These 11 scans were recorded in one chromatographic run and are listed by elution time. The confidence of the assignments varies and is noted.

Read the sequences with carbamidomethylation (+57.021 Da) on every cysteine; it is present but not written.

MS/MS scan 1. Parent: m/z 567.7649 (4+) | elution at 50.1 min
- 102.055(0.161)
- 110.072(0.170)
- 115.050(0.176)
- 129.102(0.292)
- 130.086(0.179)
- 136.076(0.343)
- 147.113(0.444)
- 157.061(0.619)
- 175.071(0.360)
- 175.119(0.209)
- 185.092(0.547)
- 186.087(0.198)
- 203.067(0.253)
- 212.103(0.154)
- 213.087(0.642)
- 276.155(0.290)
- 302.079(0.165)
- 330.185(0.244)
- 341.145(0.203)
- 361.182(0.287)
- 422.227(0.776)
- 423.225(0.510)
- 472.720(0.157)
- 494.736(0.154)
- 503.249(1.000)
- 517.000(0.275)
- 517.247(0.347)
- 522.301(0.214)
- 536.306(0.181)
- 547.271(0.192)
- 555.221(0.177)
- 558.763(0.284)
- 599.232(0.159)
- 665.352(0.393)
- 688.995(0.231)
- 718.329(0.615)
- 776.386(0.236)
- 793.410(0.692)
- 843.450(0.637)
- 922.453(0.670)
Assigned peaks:
| m/z | ion |
|---|---|
| 175.12 | y1 |
| 522.30 | y4 |
| 330.19 | y5++ |
| 843.45 | y7 |
| 422.23 | y7++ |
| 689.00 | y19+++ |
| 517.00 | y19++++ |
| 203.07 | b2 |
| 175.07 | a2 |
| 110.07 | H immonium |
| 136.08 | Y immonium |
| 517.25 | y19++++ M+1 |
First choice: SDPNSVHACGNDGLPSHALYR at M+1
Chance of being right: 85%
Alternative assignments: something unlisted (15%)
Chemical formula: C94H143N31O33S
Theoretical neutral mass: 2266.0185 Da
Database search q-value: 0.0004

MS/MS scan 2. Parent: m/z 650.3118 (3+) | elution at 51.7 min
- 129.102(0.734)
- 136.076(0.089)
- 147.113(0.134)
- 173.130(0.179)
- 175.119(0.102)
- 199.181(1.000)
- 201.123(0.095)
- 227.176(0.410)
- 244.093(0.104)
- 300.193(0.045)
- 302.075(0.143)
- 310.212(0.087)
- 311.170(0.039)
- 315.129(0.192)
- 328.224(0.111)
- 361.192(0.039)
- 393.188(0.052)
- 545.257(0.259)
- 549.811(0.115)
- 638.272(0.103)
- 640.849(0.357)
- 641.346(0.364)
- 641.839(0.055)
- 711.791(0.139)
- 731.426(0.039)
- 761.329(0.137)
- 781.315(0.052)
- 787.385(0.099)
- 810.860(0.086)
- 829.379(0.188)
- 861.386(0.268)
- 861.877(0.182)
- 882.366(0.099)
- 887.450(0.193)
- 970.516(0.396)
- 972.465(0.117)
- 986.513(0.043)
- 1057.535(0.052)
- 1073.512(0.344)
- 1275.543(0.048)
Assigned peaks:
| m/z | ion |
|---|---|
| 175.12 | y1 |
| 393.19 | y3 |
| 781.32 | y7 |
| 882.37 | y8 |
| 1275.54 | y12 |
| 638.27 | y12++ |
| 711.79 | y13++ |
| 761.33 | y14++ |
| 810.86 | y15++ |
| 861.39 | y16++ |
| 227.18 | b2 |
| 328.22 | b3 |
| 829.38 | y16-CH4SO++ |
| 310.21 | b3-H2O |
| 199.18 | a2 |
| 300.19 | internal-TVV |
First choice: IITVVM(+15.99)GAQHTGDTDMSR at M+1
Chance of being right: 99%
Alternative assignments: nothing close
Chemical formula: C79H134N24O29S2
Theoretical neutral mass: 1946.9190 Da
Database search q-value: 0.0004

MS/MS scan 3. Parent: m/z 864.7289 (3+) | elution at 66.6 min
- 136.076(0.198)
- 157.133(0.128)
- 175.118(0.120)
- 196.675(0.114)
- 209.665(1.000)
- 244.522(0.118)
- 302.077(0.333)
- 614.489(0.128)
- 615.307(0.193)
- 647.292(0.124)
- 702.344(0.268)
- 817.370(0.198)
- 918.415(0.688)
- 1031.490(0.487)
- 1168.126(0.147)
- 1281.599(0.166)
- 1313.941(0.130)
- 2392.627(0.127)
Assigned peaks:
| m/z | ion |
|---|---|
| 175.12 | y1 |
| 615.31 | y5 |
| 702.34 | y6 |
| 817.37 | y7 |
| 918.42 | y8 |
| 1031.49 | y9 |
| 1281.60 | y11 |
| 647.29 | b14-NH3++ |
| 157.13 | a2 |
| 136.08 | Y immonium |
First choice: ALSM(+15.99)TGGHGDGPNVSYLTDSPDEVR at M+1
Chance of being right: 90%
Alternative assignments: nothing close
Chemical formula: C107H167N31O42S
Theoretical neutral mass: 2590.1606 Da
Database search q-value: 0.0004

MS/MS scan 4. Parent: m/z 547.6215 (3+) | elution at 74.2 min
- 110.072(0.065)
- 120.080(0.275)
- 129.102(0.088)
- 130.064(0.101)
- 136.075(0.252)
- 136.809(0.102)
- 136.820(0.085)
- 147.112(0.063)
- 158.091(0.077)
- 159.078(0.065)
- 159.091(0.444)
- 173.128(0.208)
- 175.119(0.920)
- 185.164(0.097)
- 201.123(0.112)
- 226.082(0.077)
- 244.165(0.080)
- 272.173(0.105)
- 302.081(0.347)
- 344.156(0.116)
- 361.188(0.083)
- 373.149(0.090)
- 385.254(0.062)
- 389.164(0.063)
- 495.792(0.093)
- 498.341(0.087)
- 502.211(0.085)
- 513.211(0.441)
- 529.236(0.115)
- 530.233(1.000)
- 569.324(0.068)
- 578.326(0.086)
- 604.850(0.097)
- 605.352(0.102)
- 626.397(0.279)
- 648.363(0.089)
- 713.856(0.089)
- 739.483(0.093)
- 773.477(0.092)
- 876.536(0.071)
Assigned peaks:
| m/z | ion |
|---|---|
| 175.12 | y1 |
| 272.17 | y2 |
| 385.25 | y3 |
| 498.34 | y4 |
| 626.40 | y5 |
| 739.48 | y6 |
| 876.54 | y7 |
| 495.79 | y8++ |
| 569.32 | y9++ |
| 604.85 | y10++ |
| 648.36 | y11++ |
| 158.09 | y1-NH3 |
| 226.08 | b2-H2O |
| 110.07 | H immonium |
| 120.08 | F immonium |
| 605.35 | y10++ M+1 |
First choice: ENTSAFNHIQIIPR at M+1
Chance of being right: 98%
Alternative assignments: nothing close
Chemical formula: C72H114N22O22
Theoretical neutral mass: 1638.8478 Da
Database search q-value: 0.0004

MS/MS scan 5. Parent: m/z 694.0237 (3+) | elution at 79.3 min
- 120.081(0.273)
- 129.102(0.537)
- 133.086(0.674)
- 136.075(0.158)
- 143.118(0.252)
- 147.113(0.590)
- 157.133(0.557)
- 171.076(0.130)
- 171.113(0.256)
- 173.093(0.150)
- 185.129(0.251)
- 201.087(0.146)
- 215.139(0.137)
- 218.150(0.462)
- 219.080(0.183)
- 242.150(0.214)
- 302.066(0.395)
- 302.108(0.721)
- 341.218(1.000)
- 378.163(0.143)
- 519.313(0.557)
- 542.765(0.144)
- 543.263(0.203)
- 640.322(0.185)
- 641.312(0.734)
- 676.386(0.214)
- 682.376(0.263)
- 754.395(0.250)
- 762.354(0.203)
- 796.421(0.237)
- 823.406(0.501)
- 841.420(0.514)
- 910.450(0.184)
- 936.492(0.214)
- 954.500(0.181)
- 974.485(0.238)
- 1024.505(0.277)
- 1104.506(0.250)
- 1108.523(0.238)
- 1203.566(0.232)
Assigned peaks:
| m/z | ion |
|---|---|
| 147.11 | y1 |
| 218.15 | y2 |
| 519.31 | y5 |
| 682.38 | y6 |
| 796.42 | y7 |
| 1024.51 | y9 |
| 201.09 | b2 |
| 841.42 | b8 |
| 954.50 | b9 |
| 129.10 | y1-H2O |
| 1108.52 | y10-NH3 |
| 823.41 | b8-H2O |
| 936.49 | b9-H2O |
| 173.09 | a2 |
| 157.13 | internal-LA-CO |
| 185.13 | internal-LA |
| 215.14 | internal-IT |
| 120.08 | F immonium |
| 136.08 | Y immonium |
First choice: AEGFHVISITNNNYSTLAK at M+1
Chance of being right: 99%
Alternative assignments: nothing close
Chemical formula: C92H143N25O30
Theoretical neutral mass: 2078.0433 Da
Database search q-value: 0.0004

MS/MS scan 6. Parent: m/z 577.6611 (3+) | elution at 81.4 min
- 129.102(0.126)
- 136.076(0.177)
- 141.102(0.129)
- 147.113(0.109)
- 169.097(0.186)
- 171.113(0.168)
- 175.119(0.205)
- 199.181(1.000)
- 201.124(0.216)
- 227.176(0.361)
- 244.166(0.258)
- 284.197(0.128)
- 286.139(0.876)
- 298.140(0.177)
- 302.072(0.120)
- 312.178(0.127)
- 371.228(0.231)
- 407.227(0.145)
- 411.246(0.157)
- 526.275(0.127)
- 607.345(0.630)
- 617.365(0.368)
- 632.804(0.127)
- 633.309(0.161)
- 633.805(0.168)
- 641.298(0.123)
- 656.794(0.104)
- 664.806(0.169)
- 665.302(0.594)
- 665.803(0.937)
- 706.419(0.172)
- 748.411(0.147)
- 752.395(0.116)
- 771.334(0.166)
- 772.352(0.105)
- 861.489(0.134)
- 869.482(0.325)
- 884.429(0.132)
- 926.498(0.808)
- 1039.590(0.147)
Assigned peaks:
| m/z | ion |
|---|---|
| 147.11 | y1 |
| 244.17 | y2 |
| 407.23 | y3 |
| 617.37 | y5 |
| 748.41 | y6 |
| 861.49 | y7 |
| 869.48 | b9 |
| 129.10 | y1-H2O |
| 752.40 | b8-H2O |
| 136.08 | Y immonium |
First choice: LADRVGASVIMPIYPK at M+1
Chance of being right: 90%
Alternative assignments: nothing close
Chemical formula: C79H132N20O21S
Theoretical neutral mass: 1728.9597 Da
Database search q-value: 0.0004

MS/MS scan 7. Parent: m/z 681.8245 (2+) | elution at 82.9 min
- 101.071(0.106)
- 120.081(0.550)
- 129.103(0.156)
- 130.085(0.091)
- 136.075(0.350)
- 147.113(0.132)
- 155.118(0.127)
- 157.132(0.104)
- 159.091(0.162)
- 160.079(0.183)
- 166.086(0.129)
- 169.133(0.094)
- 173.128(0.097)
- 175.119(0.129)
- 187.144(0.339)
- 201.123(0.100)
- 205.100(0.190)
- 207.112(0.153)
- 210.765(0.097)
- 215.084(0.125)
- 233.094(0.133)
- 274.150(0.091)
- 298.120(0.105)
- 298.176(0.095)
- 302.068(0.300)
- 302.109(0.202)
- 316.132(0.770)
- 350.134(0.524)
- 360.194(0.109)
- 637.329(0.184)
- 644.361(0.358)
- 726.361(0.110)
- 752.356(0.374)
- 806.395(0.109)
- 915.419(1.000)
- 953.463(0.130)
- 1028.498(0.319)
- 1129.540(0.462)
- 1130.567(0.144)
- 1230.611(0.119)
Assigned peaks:
| m/z | ion |
|---|---|
| 175.12 | y1 |
| 637.33 | y5 |
| 752.36 | y6 |
| 915.42 | y7 |
| 1028.50 | y8 |
| 1129.54 | y9 |
| 1230.61 | y10 |
| 233.09 | b2 |
| 215.08 | b2-H2O |
| 316.13 | b3-H2O |
| 205.10 | a2 |
| 120.08 | F immonium |
| 136.08 | Y immonium |
First choice: MTTIYDFEVSR at M+1
Chance of being right: 99%
Alternative assignments: nothing close
Chemical formula: C60H92N14O20S
Theoretical neutral mass: 1360.6333 Da
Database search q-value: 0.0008

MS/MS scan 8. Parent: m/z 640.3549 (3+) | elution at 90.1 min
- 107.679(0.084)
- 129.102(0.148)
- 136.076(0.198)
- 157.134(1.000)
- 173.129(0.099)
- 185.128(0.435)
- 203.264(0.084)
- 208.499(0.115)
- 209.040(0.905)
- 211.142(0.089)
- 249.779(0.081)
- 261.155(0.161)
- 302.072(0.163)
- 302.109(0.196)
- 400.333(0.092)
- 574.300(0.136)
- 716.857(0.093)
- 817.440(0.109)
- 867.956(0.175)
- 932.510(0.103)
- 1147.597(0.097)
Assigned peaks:
| m/z | ion |
|---|---|
| 261.16 | y2 |
| 932.51 | y8 |
| 1147.60 | y10 |
| 574.30 | y10++ |
| 185.13 | b2 |
| 129.10 | y1-H2O |
| 157.13 | a2 |
First choice: AITATSLLSQSLLKDDNK at M+1
Chance of being right: 60%
Alternative assignments: something unlisted (40%)

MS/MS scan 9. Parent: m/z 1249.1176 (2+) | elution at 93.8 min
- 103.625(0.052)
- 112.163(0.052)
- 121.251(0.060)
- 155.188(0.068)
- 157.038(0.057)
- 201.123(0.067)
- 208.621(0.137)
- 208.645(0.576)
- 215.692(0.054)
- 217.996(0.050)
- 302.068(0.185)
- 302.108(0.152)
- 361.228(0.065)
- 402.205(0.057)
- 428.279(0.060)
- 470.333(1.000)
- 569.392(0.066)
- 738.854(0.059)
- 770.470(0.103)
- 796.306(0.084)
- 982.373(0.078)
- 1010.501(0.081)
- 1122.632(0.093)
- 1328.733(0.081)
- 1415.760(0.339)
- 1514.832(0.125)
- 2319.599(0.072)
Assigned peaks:
| m/z | ion |
|---|---|
| 470.33 | y4 |
| 569.39 | y5 |
| 770.47 | y7 |
| 1328.73 | y12 |
| 1415.76 | y13 |
| 1514.83 | y14 |
| 201.12 | internal-LS |
First choice: VSVDSDSYEVSQDTTLSNVPLLK at M+1
Chance of being right: 90%
Alternative assignments: nothing close
Chemical formula: C107H174N26O42
Theoretical neutral mass: 2495.2279 Da
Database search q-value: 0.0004

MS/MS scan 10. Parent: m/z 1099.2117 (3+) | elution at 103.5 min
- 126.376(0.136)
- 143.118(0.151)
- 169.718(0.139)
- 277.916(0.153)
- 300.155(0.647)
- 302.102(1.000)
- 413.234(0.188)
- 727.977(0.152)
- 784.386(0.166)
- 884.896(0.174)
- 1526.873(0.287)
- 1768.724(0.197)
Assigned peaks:
| m/z | ion |
|---|---|
| 884.90 | y16++ |
| 300.16 | b3 |
| 413.23 | b4 |
| 1526.87 | b15 |
First choice: DALLPITHPGDILAVPSTGAYGYTM(+15.99)ASNYNR at M+1
Chance of being right: 60%
Alternative assignments: something unlisted (40%)

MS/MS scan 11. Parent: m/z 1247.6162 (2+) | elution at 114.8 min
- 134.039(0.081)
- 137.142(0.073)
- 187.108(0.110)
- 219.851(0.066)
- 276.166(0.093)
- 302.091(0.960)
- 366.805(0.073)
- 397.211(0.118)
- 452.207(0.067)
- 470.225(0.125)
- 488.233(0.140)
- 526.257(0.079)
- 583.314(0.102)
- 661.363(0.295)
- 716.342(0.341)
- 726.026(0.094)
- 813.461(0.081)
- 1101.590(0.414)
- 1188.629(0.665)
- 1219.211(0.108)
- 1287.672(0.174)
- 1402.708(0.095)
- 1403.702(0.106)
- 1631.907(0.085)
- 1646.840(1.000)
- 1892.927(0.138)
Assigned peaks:
| m/z | ion |
|---|---|
| 276.17 | y2 |
| 661.36 | y6 |
| 1101.59 | y10 |
| 1188.63 | y11 |
| 1287.67 | y12 |
| 1402.71 | y13 |
| 1646.84 | y15 |
| 1892.93 | y17 |
| 187.11 | b2 |
| 488.23 | b5 |
| 716.34 | b7 |
| 470.23 | b5-H2O |
| 583.31 | b6-H2O |
| 1403.70 | y13 M+1 |
First choice: SVVDSIDMPFDVSPTEIGNTLTR at M+1
Chance of being right: 99%
Alternative assignments: nothing close
Chemical formula: C107H173N27O39S
Theoretical neutral mass: 2492.2105 Da
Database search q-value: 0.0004

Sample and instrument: Label-free proteomics of water kefir lactic acid bacteria (Lactobacillus nagelii and Lactobacillus hordei) grown alone or in co-culture with Saccharomyces cerevisiae, to predict metabolic exchange between bacteria and yeast. Cultures were grown in water kefir medium for 10 h in triplicate; this dataset holds a single-culture L. hordei run. Digestion was done with trypsin. Spectra from Q Exactive HF, fragmentation method HCD.